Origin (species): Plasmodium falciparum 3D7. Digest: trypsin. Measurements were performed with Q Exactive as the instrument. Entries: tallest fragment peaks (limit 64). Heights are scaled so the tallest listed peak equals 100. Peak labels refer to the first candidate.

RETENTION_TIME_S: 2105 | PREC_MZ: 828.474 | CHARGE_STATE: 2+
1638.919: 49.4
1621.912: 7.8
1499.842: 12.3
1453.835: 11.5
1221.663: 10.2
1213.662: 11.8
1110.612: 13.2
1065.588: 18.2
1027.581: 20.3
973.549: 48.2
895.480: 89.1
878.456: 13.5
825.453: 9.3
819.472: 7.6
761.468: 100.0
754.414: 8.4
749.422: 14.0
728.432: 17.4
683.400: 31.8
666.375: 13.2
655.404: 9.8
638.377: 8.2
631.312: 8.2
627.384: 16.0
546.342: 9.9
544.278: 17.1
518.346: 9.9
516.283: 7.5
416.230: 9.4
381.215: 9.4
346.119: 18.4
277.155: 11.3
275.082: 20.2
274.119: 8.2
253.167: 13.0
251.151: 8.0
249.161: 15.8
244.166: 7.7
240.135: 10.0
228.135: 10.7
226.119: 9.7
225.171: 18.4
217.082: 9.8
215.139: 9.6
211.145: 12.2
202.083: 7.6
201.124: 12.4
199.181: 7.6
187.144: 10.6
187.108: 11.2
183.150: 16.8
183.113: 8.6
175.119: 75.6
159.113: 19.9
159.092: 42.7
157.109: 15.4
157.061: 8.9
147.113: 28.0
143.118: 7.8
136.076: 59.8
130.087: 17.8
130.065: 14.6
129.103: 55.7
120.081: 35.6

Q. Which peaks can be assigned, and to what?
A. 761.468 is y7+ | 895.480 is b7+ | 175.119 is y1+ | 136.076 is immonium Y | 973.549 is y9+ | 120.081 is immonium F | 683.400 is b5+ | 1065.588 is b9+ | 249.161 is int LY-CO | 157.109 is y1-H2O+ | 878.456 is b7-NH3+ | 666.375 is b5-NH3+ | 1110.612 is y10+ | 253.167 is b2-NH3+ | 1499.842 is y13+ | 277.155 is int LY | 546.342 is b4+ | 518.346 is a4+ | 655.404 is a5+ | 416.230 is b3-NH3+ | 251.151 is int LH | 819.472 is parent-H2O++

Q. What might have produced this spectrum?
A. RLYLHPDIGVGFLR
Confidence: 99%

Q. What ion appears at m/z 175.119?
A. Assignment for m/z 175.119: y1+, i.e. the last residue (R), charge 1+.